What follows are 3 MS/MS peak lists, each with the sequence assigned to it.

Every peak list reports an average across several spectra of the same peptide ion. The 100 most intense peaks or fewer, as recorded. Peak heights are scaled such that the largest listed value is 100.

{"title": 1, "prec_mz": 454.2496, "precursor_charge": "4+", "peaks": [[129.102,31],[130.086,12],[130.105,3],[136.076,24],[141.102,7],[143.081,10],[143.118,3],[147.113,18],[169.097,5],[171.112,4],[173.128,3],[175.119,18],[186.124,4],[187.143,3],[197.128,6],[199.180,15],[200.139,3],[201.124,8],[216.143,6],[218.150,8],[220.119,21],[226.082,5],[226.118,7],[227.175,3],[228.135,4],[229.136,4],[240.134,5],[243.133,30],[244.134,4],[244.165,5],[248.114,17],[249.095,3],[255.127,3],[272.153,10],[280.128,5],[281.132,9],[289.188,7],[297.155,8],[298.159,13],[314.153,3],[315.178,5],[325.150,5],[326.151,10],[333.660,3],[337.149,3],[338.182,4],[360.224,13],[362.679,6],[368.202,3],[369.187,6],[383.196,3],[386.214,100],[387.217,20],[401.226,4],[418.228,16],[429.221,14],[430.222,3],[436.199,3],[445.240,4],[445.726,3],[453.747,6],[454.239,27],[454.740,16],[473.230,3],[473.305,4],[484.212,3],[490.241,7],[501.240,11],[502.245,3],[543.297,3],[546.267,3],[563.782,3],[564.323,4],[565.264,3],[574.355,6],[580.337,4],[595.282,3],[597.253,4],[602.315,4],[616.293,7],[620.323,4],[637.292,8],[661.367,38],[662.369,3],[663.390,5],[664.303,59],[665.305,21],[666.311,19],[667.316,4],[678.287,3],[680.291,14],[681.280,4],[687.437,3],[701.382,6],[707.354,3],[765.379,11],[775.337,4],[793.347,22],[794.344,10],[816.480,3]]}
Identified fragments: y1 +K (147.113), y2 +A (218.150), y3 +A (289.188), y4 +A (360.224), y5 +I (473.305), y6 +T (574.355), y7 +I (687.437), y8 +E (816.480), b3 +TGR (315.178), b4 +N (429.221), y1-H2O (129.102), y1-NH3 (130.086), y2-H2O (200.139), y2-NH3 (201.124), b5-NH3²⁺ (255.127), b7-H2O²⁺ (369.187), a4 (401.226), y1-H2O M+1 (130.105), b4 M+1 (430.222)
Proposed sequence: TGRNPQTGK(+58.01)EITIAAAK, 0.99
Modifications: carboxymethylation on K9 | Calculated monoisotopic mass: 1812.9694 Da | Species: Escherichia coli

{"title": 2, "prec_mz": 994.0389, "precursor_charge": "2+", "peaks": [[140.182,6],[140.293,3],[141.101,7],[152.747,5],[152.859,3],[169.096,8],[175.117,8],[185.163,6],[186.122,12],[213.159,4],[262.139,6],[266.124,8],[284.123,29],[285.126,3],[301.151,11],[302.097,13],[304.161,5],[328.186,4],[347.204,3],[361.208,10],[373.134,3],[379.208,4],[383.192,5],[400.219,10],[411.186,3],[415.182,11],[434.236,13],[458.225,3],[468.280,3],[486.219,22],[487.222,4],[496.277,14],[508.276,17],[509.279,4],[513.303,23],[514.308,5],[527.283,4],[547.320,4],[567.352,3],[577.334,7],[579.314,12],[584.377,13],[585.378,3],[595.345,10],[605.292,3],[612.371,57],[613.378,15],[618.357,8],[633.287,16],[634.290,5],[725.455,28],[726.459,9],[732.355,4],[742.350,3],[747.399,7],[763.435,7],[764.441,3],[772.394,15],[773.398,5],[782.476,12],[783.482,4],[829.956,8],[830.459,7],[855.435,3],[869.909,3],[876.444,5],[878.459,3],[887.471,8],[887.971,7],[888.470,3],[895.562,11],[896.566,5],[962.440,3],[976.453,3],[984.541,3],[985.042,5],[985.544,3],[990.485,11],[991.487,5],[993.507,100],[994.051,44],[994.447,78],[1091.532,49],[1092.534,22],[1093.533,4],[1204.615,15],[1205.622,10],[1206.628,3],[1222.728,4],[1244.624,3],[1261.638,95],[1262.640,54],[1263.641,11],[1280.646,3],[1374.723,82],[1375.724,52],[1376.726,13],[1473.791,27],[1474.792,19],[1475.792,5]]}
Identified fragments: y1 +R (175.117), y3 +TA (347.204), y4 +S (434.236), y5 +I (547.320), y6 +A (618.357), y7 +E (747.399), y8 +E (876.444), y9 +N (990.485), y10 +T (1091.532), y11 +I (1204.615), y12 +G (1261.638), y13 +I (1374.723), y14 +V (1473.791), b2 +LV (213.159), b3 +D (328.186), b4-H2O (496.277), b5-H2O (595.345), a2 (185.163), parent-H2O²⁺ (985.042), parent²⁺ (994.051), NEE internal (373.134), ITNE internal (458.225), parent-H2O²⁺ M+1 (985.544), y9 M+1 (991.487), y10 M+1 (1092.534), y10 M+2 (1093.533), y11 M+1 (1205.622), y11 M+2 (1206.628), y12 M+1 (1262.640), y12 M+2 (1263.641), y13 M+1 (1375.724), y13 M+2 (1376.726), y14 M+1 (1474.792), y14 M+2 (1475.792)
Proposed sequence: LVDK(+58.01)VIGITNEEAISTAR, 0.99
Modifications: carboxymethylation on K4 | Calculated monoisotopic mass: 1986.0633 Da | Species: Escherichia coli

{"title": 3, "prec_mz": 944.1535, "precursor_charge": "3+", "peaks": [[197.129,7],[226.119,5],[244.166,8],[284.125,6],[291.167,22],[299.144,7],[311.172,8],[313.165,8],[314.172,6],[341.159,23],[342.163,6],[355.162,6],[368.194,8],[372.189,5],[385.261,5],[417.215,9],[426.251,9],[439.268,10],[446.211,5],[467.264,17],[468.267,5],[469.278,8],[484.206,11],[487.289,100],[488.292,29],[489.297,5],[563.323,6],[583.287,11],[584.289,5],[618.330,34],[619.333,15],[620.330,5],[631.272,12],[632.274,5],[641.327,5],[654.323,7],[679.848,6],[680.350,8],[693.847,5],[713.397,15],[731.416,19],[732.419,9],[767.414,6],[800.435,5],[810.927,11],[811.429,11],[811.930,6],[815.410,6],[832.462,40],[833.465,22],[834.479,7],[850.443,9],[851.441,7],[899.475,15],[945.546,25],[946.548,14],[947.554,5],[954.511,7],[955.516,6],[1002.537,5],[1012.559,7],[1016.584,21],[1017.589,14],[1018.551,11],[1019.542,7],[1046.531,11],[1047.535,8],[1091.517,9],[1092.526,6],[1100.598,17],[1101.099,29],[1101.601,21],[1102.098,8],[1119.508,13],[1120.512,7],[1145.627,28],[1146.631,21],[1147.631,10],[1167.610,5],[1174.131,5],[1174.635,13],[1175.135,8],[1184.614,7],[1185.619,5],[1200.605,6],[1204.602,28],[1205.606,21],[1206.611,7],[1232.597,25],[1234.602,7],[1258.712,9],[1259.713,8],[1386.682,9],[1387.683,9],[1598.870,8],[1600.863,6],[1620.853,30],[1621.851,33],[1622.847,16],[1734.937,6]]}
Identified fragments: y3 +GSK (291.167), y5 +PV (487.289), y6 +M (618.330), y7 +L (731.416), y8 +T (832.462), y10 +AL (1016.584), y11 +E(+21.98) (1167.610), y15 (1620.853), y15²⁺ (810.927), y19²⁺ (1002.537), y21²⁺ +PV (1100.598), y22²⁺ +F (1174.131), b3 +GEP (284.125), b4 +A (355.162), b5 +E (484.206), b6 +F (631.272), y5-H2O (469.278), y7-H2O (713.397), PVN internal (311.172), PGW internal (341.159), PVNG internal (368.194), PVNGV internal (467.264), PAEFPV internal (641.327), PGW internal M+1 (342.163), PVNGV internal M+1 (468.267), y5 M+1 (488.292), y5 M+2 (489.297), y6 M+1 (619.333), y6 M+2 (620.330), b6 M+1 (632.274), y7 M+1 (732.419), y15²⁺ M+1 (811.429), y15²⁺ M+2 (811.930), y8 M+1 (833.465), y8 M+2 (834.479), y10 M+1 (1017.589), y21²⁺ M+1 (1101.099), y21²⁺ M+2 (1101.601), y21²⁺ M+3 (1102.098), y22²⁺ M+1 (1174.635), y22²⁺ M+2 (1175.135), y15 M+1 (1621.851), y15 M+2 (1622.847)
Proposed sequence: GEPAEFPVNGVIPGWIEALTLMPVGSK with a sodium ion in place of a proton (+21.982 Da); the site is not settled, 0.99
Species: Escherichia coli

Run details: Sample: Escherichia coli. Fragmentation: HCD.